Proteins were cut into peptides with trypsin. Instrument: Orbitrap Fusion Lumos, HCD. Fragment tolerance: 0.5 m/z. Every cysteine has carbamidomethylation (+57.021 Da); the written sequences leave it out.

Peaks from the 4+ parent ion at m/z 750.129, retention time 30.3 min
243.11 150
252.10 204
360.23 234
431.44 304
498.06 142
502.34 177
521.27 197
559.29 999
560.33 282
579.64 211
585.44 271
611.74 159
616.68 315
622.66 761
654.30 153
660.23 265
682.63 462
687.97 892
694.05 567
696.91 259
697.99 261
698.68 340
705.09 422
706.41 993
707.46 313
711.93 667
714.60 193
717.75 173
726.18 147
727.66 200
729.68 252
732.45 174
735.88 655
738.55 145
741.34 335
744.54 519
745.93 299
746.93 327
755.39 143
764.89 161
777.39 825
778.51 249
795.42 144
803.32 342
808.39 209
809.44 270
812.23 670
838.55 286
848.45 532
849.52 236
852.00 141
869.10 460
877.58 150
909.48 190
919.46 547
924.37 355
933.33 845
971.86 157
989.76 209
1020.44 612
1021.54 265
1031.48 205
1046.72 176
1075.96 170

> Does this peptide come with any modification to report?
Modifications to report: none.

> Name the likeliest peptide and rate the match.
{"NHGVIMADANKEQTLNQLTAAAFGAAGQR": "99%"}

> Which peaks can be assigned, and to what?
* 252.10 = b2
* 360.23 = y3
* 502.34 = y5
* 521.27 = b5
* 559.29 = y6
* 560.33 = y6 iso1
* 705.09 = b13++
* 706.41 = y7
* 707.46 = y7 iso1
* 741.34 = b21+++
* 745.93 = precursor-H2O++++
* 755.39 = b14++
* 777.39 = y8
* 778.51 = y8 iso1
* 795.42 = y16++
* 812.23 = b15++
* 848.45 = y9
* 849.52 = y9 iso1
* 869.10 = b16++
* 909.48 = b9
* 919.46 = y10
* 933.33 = b17++
* 989.76 = b18++
* 1020.44 = y11
* 1021.54 = y11 iso1

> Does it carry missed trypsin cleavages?
1 missed: after K11.

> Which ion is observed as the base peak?
The ion y6 gives the peak at m/z 559.29; it corresponds to the last 6 residues (GAAGQR), charge 1+.

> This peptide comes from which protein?
Probable methylmalonate-semialdehyde/malonate-semialdehyde dehydrogenase [acylating], mitochondrial (alh-8, P52713), residues 278 to 306.

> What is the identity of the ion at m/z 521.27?
Identity of m/z 521.27: b5 - the first 5 residues (NHGVI), charge 1+.